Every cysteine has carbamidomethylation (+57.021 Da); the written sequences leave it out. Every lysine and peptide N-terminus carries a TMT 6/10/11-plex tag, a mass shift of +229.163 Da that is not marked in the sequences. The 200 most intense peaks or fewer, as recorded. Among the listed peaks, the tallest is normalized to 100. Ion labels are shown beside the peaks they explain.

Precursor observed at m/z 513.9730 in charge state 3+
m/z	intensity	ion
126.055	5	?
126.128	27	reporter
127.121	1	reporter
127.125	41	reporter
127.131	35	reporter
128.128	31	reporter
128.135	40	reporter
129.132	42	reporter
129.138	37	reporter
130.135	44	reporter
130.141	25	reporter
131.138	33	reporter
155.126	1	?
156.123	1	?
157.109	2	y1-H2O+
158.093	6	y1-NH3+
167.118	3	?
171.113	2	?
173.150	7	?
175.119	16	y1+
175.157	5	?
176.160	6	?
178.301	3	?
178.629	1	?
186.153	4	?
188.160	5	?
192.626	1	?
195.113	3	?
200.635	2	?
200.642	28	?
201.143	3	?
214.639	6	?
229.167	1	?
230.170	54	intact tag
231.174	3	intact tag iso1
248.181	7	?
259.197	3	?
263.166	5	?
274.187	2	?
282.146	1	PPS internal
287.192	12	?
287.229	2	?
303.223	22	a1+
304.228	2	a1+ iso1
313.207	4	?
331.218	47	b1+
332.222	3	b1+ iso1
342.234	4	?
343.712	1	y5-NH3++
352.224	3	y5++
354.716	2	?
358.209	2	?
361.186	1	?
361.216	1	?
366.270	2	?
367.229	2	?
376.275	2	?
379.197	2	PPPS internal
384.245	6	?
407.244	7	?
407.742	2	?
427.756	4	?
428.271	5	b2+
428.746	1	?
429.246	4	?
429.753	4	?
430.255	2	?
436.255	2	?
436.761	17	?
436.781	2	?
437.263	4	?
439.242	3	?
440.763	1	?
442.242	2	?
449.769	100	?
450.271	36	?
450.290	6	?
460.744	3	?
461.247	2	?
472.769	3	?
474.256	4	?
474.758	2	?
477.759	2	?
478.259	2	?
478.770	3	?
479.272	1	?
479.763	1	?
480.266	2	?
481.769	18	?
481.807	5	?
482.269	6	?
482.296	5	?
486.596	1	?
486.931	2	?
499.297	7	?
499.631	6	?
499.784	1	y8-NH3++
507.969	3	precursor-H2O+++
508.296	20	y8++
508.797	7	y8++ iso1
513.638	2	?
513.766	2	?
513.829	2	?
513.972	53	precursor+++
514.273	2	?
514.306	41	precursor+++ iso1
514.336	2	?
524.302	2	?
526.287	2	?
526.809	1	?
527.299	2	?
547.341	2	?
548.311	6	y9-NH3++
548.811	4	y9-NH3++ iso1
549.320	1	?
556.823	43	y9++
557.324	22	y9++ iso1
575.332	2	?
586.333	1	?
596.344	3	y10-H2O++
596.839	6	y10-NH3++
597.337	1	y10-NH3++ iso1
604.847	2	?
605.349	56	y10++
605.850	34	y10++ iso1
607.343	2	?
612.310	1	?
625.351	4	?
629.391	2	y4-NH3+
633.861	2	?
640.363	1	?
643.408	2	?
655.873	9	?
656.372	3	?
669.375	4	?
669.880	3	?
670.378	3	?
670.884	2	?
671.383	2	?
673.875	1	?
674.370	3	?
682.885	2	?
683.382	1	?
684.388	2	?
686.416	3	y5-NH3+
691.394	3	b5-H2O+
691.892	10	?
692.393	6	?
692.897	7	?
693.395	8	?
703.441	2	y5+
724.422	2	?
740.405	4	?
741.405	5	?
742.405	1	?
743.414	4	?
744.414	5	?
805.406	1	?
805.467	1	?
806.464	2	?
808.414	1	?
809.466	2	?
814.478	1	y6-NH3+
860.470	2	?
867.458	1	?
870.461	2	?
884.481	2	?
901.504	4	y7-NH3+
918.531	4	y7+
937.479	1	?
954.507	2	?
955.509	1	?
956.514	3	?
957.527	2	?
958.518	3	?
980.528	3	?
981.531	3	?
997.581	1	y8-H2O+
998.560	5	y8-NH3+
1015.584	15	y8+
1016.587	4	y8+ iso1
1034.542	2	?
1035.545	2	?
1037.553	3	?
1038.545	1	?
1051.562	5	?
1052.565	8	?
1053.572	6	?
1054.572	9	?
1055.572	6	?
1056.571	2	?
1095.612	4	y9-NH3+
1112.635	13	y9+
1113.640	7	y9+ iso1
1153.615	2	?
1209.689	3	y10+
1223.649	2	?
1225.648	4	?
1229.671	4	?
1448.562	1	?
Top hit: TPPPSQGKGGR
Certainty: 99%
Modified residues: only the fixed ones
Chemical formula: C61[13C]8H116N18[15N]2O19
Calculated mass: 1538.8935 Da
Share of listed intensity explained: 59%
Bond coverage: 6 of 10
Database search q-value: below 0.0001
Source protein: Myelin basic protein (Mbp, P04370)
Protein's organism: Mus musculus
Measured neutral mass: 1538.897 Da

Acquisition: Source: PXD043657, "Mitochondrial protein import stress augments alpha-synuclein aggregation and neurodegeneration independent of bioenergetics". Organism: Mus musculus. Sample details: material: spinal cord, Triton X-100 insoluble fraction; extract: 0.5% Triton X-100 insoluble fraction. The proteins had been digested by trypsin. Tandem mass spectra were obtained on Orbitrap Fusion Lumos.